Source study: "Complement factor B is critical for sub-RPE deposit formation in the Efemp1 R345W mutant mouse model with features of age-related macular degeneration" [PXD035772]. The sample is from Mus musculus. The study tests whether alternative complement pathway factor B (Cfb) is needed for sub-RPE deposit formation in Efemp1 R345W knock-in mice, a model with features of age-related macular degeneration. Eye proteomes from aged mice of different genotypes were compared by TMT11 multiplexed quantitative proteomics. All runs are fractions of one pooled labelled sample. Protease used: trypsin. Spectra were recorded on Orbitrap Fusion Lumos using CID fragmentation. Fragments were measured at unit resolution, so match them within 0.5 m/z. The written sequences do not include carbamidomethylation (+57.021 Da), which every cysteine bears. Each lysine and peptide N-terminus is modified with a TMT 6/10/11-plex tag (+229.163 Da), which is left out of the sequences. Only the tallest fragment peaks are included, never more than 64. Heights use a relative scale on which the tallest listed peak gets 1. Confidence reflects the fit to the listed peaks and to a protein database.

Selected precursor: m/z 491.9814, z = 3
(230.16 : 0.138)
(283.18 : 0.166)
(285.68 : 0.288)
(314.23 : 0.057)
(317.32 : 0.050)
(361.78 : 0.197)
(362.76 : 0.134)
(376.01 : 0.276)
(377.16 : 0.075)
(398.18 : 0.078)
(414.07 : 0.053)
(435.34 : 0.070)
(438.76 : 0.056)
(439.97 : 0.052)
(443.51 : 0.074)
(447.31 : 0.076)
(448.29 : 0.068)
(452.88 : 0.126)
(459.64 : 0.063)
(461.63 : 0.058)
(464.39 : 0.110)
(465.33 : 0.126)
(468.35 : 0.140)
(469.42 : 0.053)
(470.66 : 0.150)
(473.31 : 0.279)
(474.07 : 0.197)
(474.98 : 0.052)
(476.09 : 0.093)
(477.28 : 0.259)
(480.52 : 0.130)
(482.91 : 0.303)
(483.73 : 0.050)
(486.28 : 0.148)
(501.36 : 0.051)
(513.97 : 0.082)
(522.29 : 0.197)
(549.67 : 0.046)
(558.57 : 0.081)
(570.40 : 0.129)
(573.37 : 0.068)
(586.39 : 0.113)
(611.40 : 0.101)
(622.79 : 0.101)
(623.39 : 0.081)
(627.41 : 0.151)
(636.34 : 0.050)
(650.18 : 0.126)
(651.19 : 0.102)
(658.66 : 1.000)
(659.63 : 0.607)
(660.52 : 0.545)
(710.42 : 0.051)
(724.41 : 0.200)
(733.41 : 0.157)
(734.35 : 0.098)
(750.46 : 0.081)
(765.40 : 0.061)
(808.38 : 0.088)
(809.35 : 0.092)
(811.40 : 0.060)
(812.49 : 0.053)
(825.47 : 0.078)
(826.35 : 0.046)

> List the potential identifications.
- VRPPAPGPPK [high, 99%]

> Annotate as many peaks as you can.
| m/z | ion |
|---|---|
| 473.31 | y2 |
| 570.40 | y3 |
| 285.68 | y3^2 |
| 627.41 | y4 |
| 314.23 | y4^2 |
| 724.41 | y5 |
| 398.18 | y6^2 |
| 573.37 | y9^2 |
| 750.46 | b5 |
| 376.01 | b5^2 |
| 452.88 | b7^2 |
| 501.36 | b8^2 |